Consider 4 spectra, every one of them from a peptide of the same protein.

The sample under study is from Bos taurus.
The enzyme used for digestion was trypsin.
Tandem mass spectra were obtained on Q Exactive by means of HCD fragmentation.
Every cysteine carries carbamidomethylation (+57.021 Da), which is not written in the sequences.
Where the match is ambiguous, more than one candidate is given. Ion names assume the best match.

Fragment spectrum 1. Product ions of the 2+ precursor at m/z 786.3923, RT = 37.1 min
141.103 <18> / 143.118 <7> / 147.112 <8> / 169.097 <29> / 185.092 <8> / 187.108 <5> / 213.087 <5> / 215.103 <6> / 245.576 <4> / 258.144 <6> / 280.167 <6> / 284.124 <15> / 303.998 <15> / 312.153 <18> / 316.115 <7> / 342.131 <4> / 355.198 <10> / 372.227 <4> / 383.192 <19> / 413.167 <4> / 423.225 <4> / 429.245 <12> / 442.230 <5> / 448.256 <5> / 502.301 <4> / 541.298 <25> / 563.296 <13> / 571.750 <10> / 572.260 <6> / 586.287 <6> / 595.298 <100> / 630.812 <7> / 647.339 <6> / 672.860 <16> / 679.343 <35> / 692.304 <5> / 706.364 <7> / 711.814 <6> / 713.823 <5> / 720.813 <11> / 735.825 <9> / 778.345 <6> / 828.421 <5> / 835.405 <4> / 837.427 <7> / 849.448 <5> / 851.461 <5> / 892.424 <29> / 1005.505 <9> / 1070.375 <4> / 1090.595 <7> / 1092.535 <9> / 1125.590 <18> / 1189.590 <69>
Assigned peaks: 147.11 -> y1, 372.23 -> y3, 429.25 -> y4, 835.41 -> y8, 892.42 -> y9, 1005.51 -> y10, 1092.54 -> y11, 1189.59 -> y12, 595.30 -> y12²⁺, 630.81 -> y13²⁺, 679.34 -> y14²⁺, 215.10 -> b2, 312.15 -> b3, 383.19 -> b4, 258.14 -> y2-NH3, 355.20 -> y3-NH3, 828.42 -> y9-CH4SO, 1125.59 -> y12-CH4SO, 563.30 -> y12-CH4SO²⁺, 586.29 -> y12-H2O²⁺, 647.34 -> y14-CH4SO²⁺, 187.11 -> a2, 141.10 -> internal PA-CO, 169.10 -> internal PA, 185.09 -> internal PS, 213.09 -> internal DP, 284.12 -> internal DPA, 442.23 -> internal PSLGS
Best candidate: VDPAPSLGSM[Oxidation]TAGPQK (very high)

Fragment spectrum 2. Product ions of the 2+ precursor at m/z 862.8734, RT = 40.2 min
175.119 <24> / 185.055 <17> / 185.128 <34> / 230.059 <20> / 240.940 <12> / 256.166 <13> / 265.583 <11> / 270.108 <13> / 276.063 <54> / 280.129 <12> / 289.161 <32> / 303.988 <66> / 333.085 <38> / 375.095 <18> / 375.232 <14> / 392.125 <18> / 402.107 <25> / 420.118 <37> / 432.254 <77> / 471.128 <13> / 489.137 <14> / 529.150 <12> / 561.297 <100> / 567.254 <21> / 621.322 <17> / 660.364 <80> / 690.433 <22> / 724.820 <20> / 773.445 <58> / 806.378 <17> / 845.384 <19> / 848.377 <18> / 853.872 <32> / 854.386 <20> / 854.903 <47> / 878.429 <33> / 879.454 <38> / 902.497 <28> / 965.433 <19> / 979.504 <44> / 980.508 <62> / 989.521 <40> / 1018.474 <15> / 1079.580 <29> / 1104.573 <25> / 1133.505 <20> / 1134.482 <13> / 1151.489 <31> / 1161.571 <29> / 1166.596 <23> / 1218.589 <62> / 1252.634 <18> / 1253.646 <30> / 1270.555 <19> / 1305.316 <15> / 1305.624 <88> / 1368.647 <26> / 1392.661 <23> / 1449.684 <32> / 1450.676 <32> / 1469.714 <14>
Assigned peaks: 175.12 -> y1, 375.23 -> y3, 432.25 -> y4, 561.30 -> y5, 660.36 -> y6, 773.45 -> y7, 902.50 -> y8, 989.52 -> y9, 1161.57 -> y11, 1218.59 -> y12, 1305.62 -> y13, 1392.66 -> y14, 1449.68 -> y15, 276.06 -> b2, 333.09 -> b3, 420.12 -> b4, 402.11 -> b4-H2O, 489.14 -> b5-H2O, 392.13 -> a4, 853.87 -> parent-H2O²⁺, 1450.68 -> y15 13C
Best candidate: CDGSSGGDSELVEGTVR (very high)

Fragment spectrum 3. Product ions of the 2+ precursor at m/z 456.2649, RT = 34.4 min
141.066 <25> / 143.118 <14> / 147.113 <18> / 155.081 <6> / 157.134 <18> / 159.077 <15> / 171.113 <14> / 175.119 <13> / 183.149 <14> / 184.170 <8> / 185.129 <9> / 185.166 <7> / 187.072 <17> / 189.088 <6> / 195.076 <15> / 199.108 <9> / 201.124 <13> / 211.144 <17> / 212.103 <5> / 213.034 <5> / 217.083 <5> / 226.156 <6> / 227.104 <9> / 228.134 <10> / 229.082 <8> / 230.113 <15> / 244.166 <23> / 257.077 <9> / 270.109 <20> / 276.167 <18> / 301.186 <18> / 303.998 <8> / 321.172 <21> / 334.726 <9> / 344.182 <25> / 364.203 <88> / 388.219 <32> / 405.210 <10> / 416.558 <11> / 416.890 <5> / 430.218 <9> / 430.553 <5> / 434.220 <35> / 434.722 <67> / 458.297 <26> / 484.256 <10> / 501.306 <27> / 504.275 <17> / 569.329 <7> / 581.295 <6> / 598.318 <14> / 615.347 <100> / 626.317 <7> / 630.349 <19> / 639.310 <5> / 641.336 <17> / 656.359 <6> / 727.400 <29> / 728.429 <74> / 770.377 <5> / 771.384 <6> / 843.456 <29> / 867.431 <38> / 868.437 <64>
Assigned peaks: 147.11 -> y1, 458.30 -> y4, 630.35 -> y6, 727.40 -> y7, 364.20 -> y7²⁺, 185.13 -> b2, 157.13 -> a2
Best candidate: LAPGDPTLK (high)
Likely interfering peptide: TQGLVPEHVETR/3 at m/z 455.91, with 175.12 -> y1, 230.11 -> b2, 276.17 -> y2, 405.21 -> y3, 504.28 -> y4, 641.34 -> y5, 770.38 -> y6, 867.43 -> y7

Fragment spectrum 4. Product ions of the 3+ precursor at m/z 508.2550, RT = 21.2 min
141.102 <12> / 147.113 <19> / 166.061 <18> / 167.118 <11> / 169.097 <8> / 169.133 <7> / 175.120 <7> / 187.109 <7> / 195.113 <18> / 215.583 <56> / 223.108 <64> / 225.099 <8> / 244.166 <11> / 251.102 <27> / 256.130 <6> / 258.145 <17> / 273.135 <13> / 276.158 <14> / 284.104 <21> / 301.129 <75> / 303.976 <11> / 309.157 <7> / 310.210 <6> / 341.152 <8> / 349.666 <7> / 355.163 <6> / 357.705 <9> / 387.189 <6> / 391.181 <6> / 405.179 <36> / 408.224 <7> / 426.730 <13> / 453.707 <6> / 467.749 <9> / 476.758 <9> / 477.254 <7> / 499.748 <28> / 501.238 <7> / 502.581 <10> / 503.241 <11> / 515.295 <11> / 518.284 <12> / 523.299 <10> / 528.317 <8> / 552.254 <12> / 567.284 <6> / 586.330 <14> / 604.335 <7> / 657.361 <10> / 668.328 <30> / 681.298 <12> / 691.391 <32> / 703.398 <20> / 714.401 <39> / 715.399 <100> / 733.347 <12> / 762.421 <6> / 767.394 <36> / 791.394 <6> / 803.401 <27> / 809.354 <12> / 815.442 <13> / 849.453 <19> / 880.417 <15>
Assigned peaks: 147.11 -> y1, 276.16 -> y2, 518.28 -> y4, 714.40 -> y6, 357.71 -> y6²⁺, 552.25 -> b4, 681.30 -> b5, 341.15 -> b5²⁺, 809.35 -> b6, 405.18 -> b6²⁺, 453.71 -> b7²⁺, 503.24 -> b8²⁺, 258.15 -> y2-H2O, 387.19 -> y3-H2O, 477.25 -> y8-H2O²⁺, 502.58 -> parent-NH3³⁺, 310.21 -> internal PVL, 355.16 -> internal EQP
Best candidate: EREHEQPVLEEK (very high)

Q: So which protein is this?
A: Biorientation of chromosomes in cell division 1 like 1 (BOD1L1, A0AAA9T5M5).